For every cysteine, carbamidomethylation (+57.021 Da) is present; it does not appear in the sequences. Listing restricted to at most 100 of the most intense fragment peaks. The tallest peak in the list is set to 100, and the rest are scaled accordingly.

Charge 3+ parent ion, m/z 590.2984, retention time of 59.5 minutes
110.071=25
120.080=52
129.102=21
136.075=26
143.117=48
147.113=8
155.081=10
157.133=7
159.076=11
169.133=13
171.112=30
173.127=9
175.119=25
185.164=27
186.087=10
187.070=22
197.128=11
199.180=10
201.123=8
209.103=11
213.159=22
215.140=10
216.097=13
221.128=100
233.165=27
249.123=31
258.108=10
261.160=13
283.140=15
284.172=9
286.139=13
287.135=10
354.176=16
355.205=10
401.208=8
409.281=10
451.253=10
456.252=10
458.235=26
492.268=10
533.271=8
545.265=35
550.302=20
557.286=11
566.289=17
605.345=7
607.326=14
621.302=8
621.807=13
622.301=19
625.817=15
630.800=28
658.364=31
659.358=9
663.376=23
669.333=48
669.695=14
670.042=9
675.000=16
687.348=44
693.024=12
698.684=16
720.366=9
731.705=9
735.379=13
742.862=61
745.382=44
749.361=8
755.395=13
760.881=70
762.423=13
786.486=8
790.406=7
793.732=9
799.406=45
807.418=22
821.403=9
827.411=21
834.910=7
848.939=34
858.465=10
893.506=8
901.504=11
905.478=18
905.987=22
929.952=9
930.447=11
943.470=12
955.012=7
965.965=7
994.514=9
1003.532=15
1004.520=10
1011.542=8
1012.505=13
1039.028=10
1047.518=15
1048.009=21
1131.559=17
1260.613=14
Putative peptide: TFFLEDDDKLEQIR, probability 90%
Elemental formula: C79H121N19O27
Theoretical neutral mass: 1767.8679 Da
Precursor mass error: +3.1 ppm
Intensity explained: 26%
Bond coverage: 7 of 13
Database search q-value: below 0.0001
From protein: Tryptophan--tRNA ligase, cytoplasmic (WARS1, P23381)
Location: 404-417
Organism: Homo sapiens
Cleavage: one end was not made by the enzyme
Residues whose order the peaks leave open: T1-F2, K9-I13
Peaks accounted for: a2 at 221.128, y12^2+ at 760.881, F immonium at 120.080, y11^2+ at 687.348, b2 at 249.123, y10^2+ at 630.800, y1 at 175.119, y10-NH3^2+ at 622.301, y9 at 1131.559, y9^2+ at 566.289, y10 at 1260.613, y10-H2O^2+ at 621.807, y9-H2O^2+ at 557.286, y7 at 901.504, y7^2+ at 451.253, y6 at 786.486

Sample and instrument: Sample: Homo sapiens. The sample: material: colon biopsy tissue; clinical group: severe ulcerative colitis; treatment: none (no infliximab history). Cleavage enzyme: trypsin. Fragmentation was carried out by HCD, with Orbitrap Exploris 480 as the instrument.